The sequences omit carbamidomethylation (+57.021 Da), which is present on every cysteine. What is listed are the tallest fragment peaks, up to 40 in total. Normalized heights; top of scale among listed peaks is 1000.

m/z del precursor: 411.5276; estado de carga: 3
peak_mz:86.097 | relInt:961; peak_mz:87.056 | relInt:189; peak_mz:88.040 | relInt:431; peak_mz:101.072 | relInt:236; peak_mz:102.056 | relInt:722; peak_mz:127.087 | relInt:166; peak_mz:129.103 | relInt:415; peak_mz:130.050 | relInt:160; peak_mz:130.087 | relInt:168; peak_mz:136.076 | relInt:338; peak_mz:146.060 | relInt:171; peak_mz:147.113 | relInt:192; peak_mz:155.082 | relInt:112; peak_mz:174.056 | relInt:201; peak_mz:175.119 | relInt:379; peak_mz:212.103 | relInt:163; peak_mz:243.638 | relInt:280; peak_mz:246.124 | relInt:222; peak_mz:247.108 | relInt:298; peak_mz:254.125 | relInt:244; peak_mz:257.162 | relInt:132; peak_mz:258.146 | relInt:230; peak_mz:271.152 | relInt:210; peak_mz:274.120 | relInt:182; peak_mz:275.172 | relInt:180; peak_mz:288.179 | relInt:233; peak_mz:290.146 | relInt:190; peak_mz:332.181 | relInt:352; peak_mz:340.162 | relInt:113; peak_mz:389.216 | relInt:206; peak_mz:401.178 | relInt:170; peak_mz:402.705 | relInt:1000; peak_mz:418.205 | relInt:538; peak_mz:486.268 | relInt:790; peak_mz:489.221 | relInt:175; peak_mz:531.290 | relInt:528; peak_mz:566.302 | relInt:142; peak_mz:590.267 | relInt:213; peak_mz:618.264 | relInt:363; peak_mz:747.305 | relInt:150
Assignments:
147.113,y1
275.172,y2
389.216,y3
486.268,y4
243.638,y4++
271.152,b2
489.221,b3
618.264,b4
747.305,b5
129.103,y1-H2O
130.087,y1-NH3
257.162,y2-H2O
258.146,y2-NH3
254.125,b2-NH3
87.056,a1
590.267,a4
340.162,internal PNQ
101.072,imm(Q)
102.056,imm(E)
Interpretation: NRW(+31.99)EEPNQK
Confidence: 0.90
Formula: C51H77N17O19
Cleavages seen: 7 of 8
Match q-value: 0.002
Protein match: Complement C3 (C3, Q2UVX4)
Residues: 1217-1225
Order not fixed by the main ion series: N1-R2

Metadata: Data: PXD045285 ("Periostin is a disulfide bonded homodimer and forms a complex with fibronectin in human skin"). Taxonomy: Homo sapiens. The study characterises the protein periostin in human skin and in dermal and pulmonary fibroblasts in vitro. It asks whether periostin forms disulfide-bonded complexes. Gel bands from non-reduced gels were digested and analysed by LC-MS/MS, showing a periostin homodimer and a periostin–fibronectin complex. Experimental condition: material: pulmonary fibroblasts; fraction: gel band 3; extract: silver-stained gel band, in-gel tryptic digest. Protease used: trypsin. Spectra from Orbitrap Eclipse, fragmentation method HCD.